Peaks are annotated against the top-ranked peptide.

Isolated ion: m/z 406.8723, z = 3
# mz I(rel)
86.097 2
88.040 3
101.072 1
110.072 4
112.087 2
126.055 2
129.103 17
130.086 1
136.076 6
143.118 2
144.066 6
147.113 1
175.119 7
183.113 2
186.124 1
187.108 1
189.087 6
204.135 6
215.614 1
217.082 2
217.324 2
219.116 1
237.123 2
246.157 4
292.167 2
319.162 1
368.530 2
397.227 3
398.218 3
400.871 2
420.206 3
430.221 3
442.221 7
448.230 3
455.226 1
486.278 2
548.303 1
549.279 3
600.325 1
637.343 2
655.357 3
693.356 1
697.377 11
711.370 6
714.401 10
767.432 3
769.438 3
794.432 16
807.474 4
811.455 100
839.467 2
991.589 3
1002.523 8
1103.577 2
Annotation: y1 +K = 147.113, y2 +G = 204.135, y3 +D = 319.162, y4 +T = 420.206, y5 +K = 548.303, y6 +Y = 711.370, y7 +K = 839.467, y8 +Y = 1002.523, y9 +T = 1103.577, y9^3 = 368.530, b2 +DT = 217.082, y1-18 = 129.103, y1-17 = 130.086, y2-18 = 186.124, y2-17 = 187.108, y6-18 = 693.356, b7-17^2 = 442.221, a1 = 88.040, a2 = 189.087, parent-18^3 = 400.871, imm. Y = 136.076
Putative peptide: DTYKYKTDGK, 99%
Mods: none
Chemical formula: C54H83N13O19
Monoisotopic mass: 1217.5928 Da
Bonds covered: 9 of 9
Species: Homo sapiens
Observed mass: 1217.595 Da

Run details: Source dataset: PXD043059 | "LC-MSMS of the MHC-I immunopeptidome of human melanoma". The sample derives from Homo sapiens. Recorded for this sample: extract: MHC class I immunoprecipitated peptides. A protease was not used on the sample before the peptides were measured. Acquisition was done on orbitrap.